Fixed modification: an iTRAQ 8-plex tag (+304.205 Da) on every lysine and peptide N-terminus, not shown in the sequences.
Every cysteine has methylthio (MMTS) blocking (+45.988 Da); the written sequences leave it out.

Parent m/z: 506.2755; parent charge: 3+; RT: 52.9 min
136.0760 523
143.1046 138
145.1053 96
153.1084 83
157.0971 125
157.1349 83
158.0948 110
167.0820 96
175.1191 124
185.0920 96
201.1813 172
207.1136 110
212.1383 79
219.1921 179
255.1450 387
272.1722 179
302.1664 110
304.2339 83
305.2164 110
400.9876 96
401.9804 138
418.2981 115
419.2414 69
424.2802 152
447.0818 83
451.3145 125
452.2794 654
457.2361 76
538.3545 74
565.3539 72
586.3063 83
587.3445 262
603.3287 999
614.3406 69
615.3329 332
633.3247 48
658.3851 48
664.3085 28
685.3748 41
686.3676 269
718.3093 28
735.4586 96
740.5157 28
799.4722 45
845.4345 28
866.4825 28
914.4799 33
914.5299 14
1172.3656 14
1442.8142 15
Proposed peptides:
#1 FYALDPSFPR (firm, 99%)
Modifications: only the fixed ones
Intensity explained: 63%
Cleavages seen: 7 of 9
Protein's organism: Homo sapiens
Order taken from the database: A3-L4, P6-S7
Annotation:
y1 +R: 175.1191
y2 +P: 272.1722
y3 +F: 419.2414
y5 +PS: 603.3287
y5 2+: 302.1664
b1 +F: 452.2794
b2 +Y: 615.3329
b4 +AL: 799.4722
b5 +D: 914.4799
y1-NH3: 158.0948
y2-NH3: 255.1450
y5-NH3: 586.3063
a1: 424.2802
a2: 587.3445
a3: 658.3851
PS-CO internal: 157.0971
PS-H2O internal: 167.0820
PS internal: 185.0920
imm Y: 136.0760

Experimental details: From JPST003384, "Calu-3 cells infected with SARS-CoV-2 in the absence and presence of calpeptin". The sample material stems from Homo sapiens. Experimental condition: strain: Calu-3; material: cells. Proteins were subjected to digestion with trypsin. The mass spectrometer was TripleTOF 5600.